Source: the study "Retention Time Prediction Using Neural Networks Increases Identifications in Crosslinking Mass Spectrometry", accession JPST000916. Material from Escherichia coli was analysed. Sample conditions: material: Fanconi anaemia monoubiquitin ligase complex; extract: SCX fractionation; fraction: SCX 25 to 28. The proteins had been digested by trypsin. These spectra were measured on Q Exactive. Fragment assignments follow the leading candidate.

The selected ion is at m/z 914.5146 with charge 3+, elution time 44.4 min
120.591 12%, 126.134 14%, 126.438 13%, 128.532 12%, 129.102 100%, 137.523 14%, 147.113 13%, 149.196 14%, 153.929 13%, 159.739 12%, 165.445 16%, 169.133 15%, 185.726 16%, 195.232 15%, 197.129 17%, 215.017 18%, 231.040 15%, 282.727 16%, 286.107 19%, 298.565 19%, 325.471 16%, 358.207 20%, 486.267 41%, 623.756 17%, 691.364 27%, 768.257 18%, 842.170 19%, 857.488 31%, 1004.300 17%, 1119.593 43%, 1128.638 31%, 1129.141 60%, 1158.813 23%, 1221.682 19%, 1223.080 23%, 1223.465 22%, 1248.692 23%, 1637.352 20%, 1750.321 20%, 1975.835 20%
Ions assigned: 147.113 = y1 +K | 691.364 = y6 | 1119.593 = y10 | 1128.638 = y21(2+) | 358.207 = b4 | 486.267 = b5 +Q | 129.102 = y1-18 | 1129.141 = y21(2+) iso1
Candidate: TAKGQPVLVGTISIEKSELVSNELTK, probability 60%
Precursor neutral mass: 2740.522 Da